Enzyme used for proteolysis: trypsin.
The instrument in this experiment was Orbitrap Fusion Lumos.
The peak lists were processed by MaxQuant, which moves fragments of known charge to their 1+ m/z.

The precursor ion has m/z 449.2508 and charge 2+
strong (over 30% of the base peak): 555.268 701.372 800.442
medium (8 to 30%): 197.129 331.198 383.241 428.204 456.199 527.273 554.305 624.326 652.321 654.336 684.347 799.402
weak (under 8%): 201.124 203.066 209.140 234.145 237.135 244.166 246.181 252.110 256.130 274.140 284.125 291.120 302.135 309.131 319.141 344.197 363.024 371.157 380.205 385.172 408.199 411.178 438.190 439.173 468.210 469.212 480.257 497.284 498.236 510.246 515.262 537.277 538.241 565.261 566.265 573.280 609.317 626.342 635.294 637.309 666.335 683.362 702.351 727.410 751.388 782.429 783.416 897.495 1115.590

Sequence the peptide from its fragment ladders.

The precursor at m/z 449.2508, charge 2+, has a neutral mass of 896.487 Da.

From the C-terminus, the y series, with water plus one proton (19.018) as its origin:
y2 246.181: +227.163 = a gap, perhaps K + V
y3 383.241: +137.060 = H
y4 497.284: +114.043 = N
y5 554.305: +57.021 = G
y6 701.372: +147.067 = F
y7 800.442: +99.070 = V
The gap from the last y ion to the whole peptide (MH+) is 97.05, which corresponds to P

The b series goes from the N-terminus, and its starting value is a proton (1.007):
b2 197.129: +196.122 = a gap, perhaps P + V
b3 344.197: +147.068 = F
b5 515.262: +171.065 = a gap, perhaps G + N
b6 652.321: +137.059 = H
b7 751.388: +99.067 = V
MH+ less water exceeds the last b ion by 128.10, corresponding to K

The peptide matched here is PVFGNHVK; its mass is calculated as 896.487 Da.

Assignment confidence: firm
Ion assignments: 197.129 = b2, 209.140 = int HV-CO, 237.135 = int HV, 246.181 = y2, 252.110 = int NH, 309.131 = int GNH, 319.141 = int FGN, 344.197 = b3, 383.241 = y3, 408.199 = int GNHV, 456.199 = int FGNH, 480.257 = y4-NH3, 497.284 = y4, 498.236 = b5-NH3, 515.262 = b5, 537.277 = y5-NH3, 554.305 = y5, 624.326 = a6, 635.294 = b6-NH3, 652.321 = b6, 684.347 = y6-NH3, 701.372 = y6, 751.388 = b7, 783.416 = y7-NH3, 800.442 = y7, 897.495 = precursor